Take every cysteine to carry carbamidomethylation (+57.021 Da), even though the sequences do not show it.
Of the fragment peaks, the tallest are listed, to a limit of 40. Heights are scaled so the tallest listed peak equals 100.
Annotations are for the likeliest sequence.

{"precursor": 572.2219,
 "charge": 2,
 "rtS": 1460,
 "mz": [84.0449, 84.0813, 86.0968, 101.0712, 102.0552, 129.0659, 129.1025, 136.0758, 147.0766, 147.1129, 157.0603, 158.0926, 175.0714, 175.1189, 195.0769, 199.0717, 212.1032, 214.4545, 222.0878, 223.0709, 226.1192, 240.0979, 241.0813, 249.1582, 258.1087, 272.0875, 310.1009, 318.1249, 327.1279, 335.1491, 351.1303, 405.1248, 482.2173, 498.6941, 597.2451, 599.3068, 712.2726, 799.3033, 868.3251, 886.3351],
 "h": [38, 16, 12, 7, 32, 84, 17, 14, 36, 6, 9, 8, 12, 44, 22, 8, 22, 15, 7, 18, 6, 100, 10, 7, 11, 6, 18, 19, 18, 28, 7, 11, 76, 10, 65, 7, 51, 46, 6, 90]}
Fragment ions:
84.0449	E-18 immonium
101.0712	Q immonium
102.0552	a1
147.0766	int. SS-28
157.0603	int. SS-18
158.0926	y1-17
175.0714	int. SS
175.1189	y1
240.0979	b2-18
241.0813	b2-17
258.1087	b2
318.1249	y2-17
327.1279	b3-18
335.1491	y2
405.1248	int. SSDD
482.2173	y3
498.6941	y8-18^2
597.2451	y4
712.2726	y5
799.3033	y6
868.3251	y7-18
886.3351	y7
Candidate sequences:
* EQSSDDFCR: 0.99
Elemental formula: C44H66N14O20S
Calculated mass: 1142.4299 Da
Mass error: -0.5 ppm
Matched intensity: 71%
Bond coverage: 7 of 8
Order not fixed by the main ion series: E1-Q2

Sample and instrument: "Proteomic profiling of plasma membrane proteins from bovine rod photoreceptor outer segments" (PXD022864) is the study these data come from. The study's record names Bos taurus and Mus musculus. The sample: material: retina serial section; section number: 2. Protease: trypsin. The spectra come from Q Exactive HF, and fragmentation was by HCD.